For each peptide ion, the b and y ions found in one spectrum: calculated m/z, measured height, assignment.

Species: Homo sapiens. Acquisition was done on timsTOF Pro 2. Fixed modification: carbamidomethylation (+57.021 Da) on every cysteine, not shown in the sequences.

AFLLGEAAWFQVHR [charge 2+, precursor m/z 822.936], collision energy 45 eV
219.11 60 b2
332.20 69 b3
411.25 55 y3
502.30 45 b5
686.37 100 y5
702.38 37 b7
872.45 70 y6
943.49 81 y7
1014.53 44 y8
1143.57 32 y9
1200.59 48 y10
1313.67 39 y11
1426.76 47 y12

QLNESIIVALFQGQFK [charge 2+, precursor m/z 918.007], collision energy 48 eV
242.15 84 b2
422.24 63 y3
479.26 61 y4
485.24 48 b4
572.27 48 b5
607.32 100 y5
754.39 54 y6
798.44 44 b7
867.47 21 y7
938.51 40 y8
968.54 46 b9
1037.58 43 y9
1150.66 67 y10
1263.75 41 y11
1350.78 48 y12

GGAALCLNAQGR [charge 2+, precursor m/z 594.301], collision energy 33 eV
257.12 60 b4
360.20 41 y3
370.21 32 b5
431.24 21 y4
530.24 21 b6
545.28 100 y5
643.32 22 b7
658.36 65 y6
818.39 97 y7
828.40 42 b9
931.48 53 y8
956.46 25 b10
1002.51 16 y9
1130.57 14 y11

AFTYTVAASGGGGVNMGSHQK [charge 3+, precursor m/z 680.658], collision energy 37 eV
320.16 100 b3
412.23 55 y3
556.28 31 y5
564.76 46 y12(2+)
584.27 5 b5
608.28 62 y13(2+)
643.80 72 y14(2+)
679.32 46 y15(2+)
683.34 31 b6
687.32 33 y6
754.38 49 b7
779.38 63 y17(2+)
801.37 32 y7
825.41 5 b8
860.91 54 y18(2+)
900.44 27 y8
911.43 45 y19(2+)
912.45 47 b9
957.46 6 y9
1014.48 14 y10
1071.50 33 y11
1128.52 40 y12
1140.53 36 b13
1215.55 23 y13
1286.59 59 y14
1357.63 27 y15

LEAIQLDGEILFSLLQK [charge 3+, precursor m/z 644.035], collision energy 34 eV
555.31 70 b5
735.44 46 y6
840.45 60 b8
848.52 100 y7
969.49 27 b9
1090.65 77 y9

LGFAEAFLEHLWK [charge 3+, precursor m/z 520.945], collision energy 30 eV
318.18 50 b3
333.19 56 y2
389.22 99 b4
413.23 80 y6(2+)
446.28 45 y3
486.77 100 y7(2+)
518.26 54 b5
522.29 81 y8(2+)
583.34 41 y4
586.81 87 y9(2+)
589.30 51 b6
622.33 90 y10(2+)
712.38 65 y5
724.37 70 y12(2+)
825.46 62 y6
972.53 56 y7
978.49 63 b9
1043.57 54 y8
1115.55 44 b10
1172.61 7 y9

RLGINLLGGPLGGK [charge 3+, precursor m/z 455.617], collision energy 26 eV
261.16 100 y3
440.30 64 b4
471.29 57 y5
528.31 68 y6
554.34 77 b5
585.34 97 y7
667.42 90 b6
698.42 40 y8

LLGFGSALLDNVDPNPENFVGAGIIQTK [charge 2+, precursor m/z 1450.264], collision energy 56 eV
248.16 68 y2
376.22 57 y3
489.30 57 y4
602.39 53 y5
646.36 54 b7
659.41 43 y6
730.45 45 y7
759.44 32 b8
787.47 100 y8
872.52 46 b9
886.54 24 y9
987.55 37 b10
1033.60 46 y10
1101.59 41 b11
1147.65 27 y11
1200.66 62 b12
1315.69 42 b13
1373.74 24 y13
1699.86 45 y16

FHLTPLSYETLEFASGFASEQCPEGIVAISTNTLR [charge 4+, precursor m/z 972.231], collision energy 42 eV
285.13 50 b2
487.79 76 y9(2+)
499.27 27 b4
503.29 33 y4
544.77 44 b9(2+)
595.30 26 b10(2+)
604.34 37 y5
685.89 6 y13(2+)
691.37 100 y6
716.36 55 b12(2+)
765.90 74 y14(2+)
789.90 48 b13(2+)
796.44 42 b7
804.46 45 y7
825.41 40 b14(2+)
875.49 71 y8
897.44 83 b16(2+)
937.97 68 y17(2+)
970.98 65 b17(2+)
973.49 100 y18(2+)
974.56 42 y9
1006.49 40 b18(2+)
1088.54 17 b9
1119.05 53 y21(2+)
1144.67 37 y11
1154.57 71 y22(2+)
1258.58 63 b22(2+)
1302.67 17 b11
1370.76 37 y13
1371.62 6 b24(2+)
1400.13 34 b25(2+)
1649.82 39 b14